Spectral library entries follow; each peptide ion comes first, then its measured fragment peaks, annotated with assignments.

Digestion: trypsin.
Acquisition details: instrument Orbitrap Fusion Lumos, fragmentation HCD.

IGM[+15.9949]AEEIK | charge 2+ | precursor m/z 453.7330
110.0711; 0.070
120.0801; 0.055
129.1019; 0.230 y1-H2O
130.0853; 0.107 y1-NH3
143.1171; 0.093 a2
171.1125; 0.153 b2
175.1177; 0.059
178.2814; 0.072
205.0621; 0.043 int GM[+15.9949]
207.1119; 0.112
215.1375; 0.052
219.0796; 0.045 int M[+15.9949]A
260.1955; 0.183 y2
276.1017; 0.046 int GM[+15.9949]A
328.1621; 0.059
330.1279; 0.124 int AEE
333.1871; 0.120
336.6808; 0.081
365.1931; 0.103
369.2239; 0.060
371.2285; 0.088 y3-H2O
389.2397; 0.089 y3
404.7437; 0.174
405.1429; 0.046 int GM[+15.9949]AE
413.7458; 0.043
421.7381; 0.056
470.1863; 0.082
477.1613; 0.061 int M[+15.9949]AEE
518.2792; 0.110 y4
534.1871; 0.081
545.2653; 0.207
583.2720; 0.114 b6-CH4SO
589.3197; 0.374 y5
646.3260; 0.047
647.2860; 0.068
672.3599; 0.161 y6-CH4SO
729.3773; 0.868 y7-CH4SO
736.3561; 0.210 y6
775.3657; 0.067 y7-H2O
793.3758; 1.000 y7
Conf.: confident

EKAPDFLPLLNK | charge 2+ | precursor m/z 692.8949
129.1022; 0.736 y1-H2O
130.0651; 0.167
175.1192; 0.103
199.1800; 0.239 int LL-CO
211.1440; 0.159 int LP
213.0871; 0.106 int PD
222.1234; 0.144
226.1178; 0.111
227.1751; 0.161 int LL
228.1342; 0.267 int LN
240.1339; 0.620 b2-H2O
258.1442; 0.242 b2
261.1553; 0.303 y2
272.0875; 0.114
293.1602; 0.179
311.1709; 0.224 b3-H2O
329.1815; 0.724 b3
355.1229; 0.198
360.1550; 0.235 int PDF
373.1341; 0.167
374.2383; 0.158 y3
423.2385; 0.119
473.2394; 0.147 int PDFL
528.8093; 0.103 y9^2+
544.2750; 0.125
560.2947; 0.366
567.3508; 0.120 y5-NH3
584.3759; 1.000 y5
673.3779; 0.223
683.3721; 0.156 int PDFLPL
697.4548; 0.130 y6
786.4654; 0.166
796.4590; 0.105
844.5284; 0.166 y7
900.5045; 0.604
959.5526; 0.133 y8
1013.5888; 0.215
1056.6064; 0.682 y9
1114.6306; 0.107
1127.6455; 0.228 y10
Conf.: confident